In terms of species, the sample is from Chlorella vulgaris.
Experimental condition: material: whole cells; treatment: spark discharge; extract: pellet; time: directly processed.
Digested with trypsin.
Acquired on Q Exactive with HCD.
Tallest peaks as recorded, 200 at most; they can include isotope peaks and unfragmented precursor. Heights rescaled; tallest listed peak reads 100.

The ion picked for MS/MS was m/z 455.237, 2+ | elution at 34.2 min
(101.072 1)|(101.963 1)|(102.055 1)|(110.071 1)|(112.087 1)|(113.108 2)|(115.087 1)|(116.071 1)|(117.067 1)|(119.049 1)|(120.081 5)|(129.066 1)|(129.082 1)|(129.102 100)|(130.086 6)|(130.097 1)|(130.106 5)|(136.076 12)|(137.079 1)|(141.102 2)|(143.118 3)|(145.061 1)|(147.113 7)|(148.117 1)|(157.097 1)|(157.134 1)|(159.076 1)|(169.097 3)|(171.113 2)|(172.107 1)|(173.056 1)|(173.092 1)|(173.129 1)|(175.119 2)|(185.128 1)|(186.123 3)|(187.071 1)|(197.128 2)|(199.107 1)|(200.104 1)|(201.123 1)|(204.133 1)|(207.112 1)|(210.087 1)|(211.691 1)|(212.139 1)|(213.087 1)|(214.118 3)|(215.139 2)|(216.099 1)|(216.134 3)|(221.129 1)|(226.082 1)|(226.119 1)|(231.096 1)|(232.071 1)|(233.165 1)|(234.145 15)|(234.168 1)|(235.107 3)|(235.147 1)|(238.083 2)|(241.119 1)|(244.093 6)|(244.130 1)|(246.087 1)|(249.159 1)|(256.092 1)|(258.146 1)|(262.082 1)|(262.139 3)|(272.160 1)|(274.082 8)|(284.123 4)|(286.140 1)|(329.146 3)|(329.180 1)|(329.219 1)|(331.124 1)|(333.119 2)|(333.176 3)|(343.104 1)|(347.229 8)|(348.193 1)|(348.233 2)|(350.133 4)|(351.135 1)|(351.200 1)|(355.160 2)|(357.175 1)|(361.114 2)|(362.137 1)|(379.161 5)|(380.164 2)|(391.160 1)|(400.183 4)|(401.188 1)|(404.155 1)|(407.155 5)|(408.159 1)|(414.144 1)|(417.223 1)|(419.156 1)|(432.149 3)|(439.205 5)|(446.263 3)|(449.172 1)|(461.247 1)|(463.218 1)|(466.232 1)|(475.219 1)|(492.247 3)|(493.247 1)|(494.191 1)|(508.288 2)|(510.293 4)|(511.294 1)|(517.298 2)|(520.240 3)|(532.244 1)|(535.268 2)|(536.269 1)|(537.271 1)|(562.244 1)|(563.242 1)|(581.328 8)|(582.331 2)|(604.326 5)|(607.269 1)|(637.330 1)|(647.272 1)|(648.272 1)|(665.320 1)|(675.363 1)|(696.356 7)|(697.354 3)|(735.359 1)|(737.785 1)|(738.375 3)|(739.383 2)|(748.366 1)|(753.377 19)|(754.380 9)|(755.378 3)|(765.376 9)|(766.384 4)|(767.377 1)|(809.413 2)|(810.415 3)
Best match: (cam)-VGDAYLSK
Confidence: 0.75
Fragment ions:
- a1, 129.102
- y7, 753.377
- y2, 234.145
- imm Y, 136.076
- y7 isotope, 754.380
- y3, 347.229
- y5, 581.328
- y1, 147.113
- y6, 696.356
- y1-NH3, 130.086
- internal GDA, 244.093
- a1 isotope, 130.106
- internal GDAY, 407.155
- y4, 510.293
- internal DAY, 350.133
- b4, 400.183
- b3, 329.146
- y2-H2O, 216.134
- b2, 214.118
- internal AY, 235.107
- y7 2nd isotope, 755.378
- a2, 186.123
- y6 isotope, 697.354
- y3 isotope, 348.233
- y5 isotope, 582.331
- y2 isotope, 235.147
- internal DA, 187.071
- imm Y isotope, 137.079
- y4 isotope, 511.294
- internal LS, 201.123
- internal AY-CO, 207.112
- internal GDAY isotope, 408.159
- internal LS-CO, 173.129
- internal DAY isotope, 351.135
- b5, 563.242
- internal DAYL, 463.218
- internal AYL, 348.193
- internal DA-CO, 159.076
- y3-H2O, 329.219
- internal GD-CO, 145.061
- b4 isotope, 401.188
- internal GD, 173.056
- b1, 157.097
- y1 isotope, 148.117